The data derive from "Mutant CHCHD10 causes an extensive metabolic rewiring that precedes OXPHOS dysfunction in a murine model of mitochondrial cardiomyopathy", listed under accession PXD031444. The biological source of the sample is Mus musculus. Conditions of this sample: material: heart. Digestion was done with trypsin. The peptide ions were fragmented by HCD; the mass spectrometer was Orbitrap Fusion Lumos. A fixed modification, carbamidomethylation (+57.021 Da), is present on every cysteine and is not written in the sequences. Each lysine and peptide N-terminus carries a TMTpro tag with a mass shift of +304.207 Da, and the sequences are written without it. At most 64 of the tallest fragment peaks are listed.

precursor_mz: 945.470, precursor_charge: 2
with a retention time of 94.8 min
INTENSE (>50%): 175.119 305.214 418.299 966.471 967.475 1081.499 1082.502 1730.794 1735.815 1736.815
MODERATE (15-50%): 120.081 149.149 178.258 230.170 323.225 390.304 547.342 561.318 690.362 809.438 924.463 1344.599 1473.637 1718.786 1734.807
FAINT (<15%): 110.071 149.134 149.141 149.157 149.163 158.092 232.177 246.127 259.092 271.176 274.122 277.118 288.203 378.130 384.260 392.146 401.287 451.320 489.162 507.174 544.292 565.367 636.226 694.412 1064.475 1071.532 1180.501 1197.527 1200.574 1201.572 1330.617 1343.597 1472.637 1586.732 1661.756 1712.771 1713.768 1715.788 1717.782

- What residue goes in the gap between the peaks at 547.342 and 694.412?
  Observed 147.070, residue mass 147.068, matched to phenylalanine (F).

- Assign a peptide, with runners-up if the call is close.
  1. IEFDDFEECLLR, 0.99

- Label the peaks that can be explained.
  * 120.08 = imm. F
* 158.09 = y1-NH3
* 175.12 = y1
* 246.13 = internal CL-CO
* 259.09 = internal EE
* 271.18 = y2-NH3
* 274.12 = internal CL
* 277.12 = internal EF
* 288.20 = y2
* 305.21 = whole tag
* 378.13 = internal FDD
* 384.26 = y3-NH3
* 390.30 = a1
* 392.15 = internal EFD
* 401.29 = y3
* 418.30 = b1
* 507.17 = internal EFDD
* 544.29 = y4-NH3
* 547.34 = b2
* 561.32 = y4
* 690.36 = y5
* 694.41 = b3
* 809.44 = b4
* 924.46 = b5
* 966.47 = y7
* 967.48 = y7 M+1
* 1064.48 = y8-NH3
* 1071.53 = b6
* 1081.50 = y8
* 1200.57 = b7
* 1343.60 = y10
* 1472.64 = y11

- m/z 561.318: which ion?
  The signal at m/z 561.318 corresponds to y4, namely the last 4 residues (CLLR), charge 1+.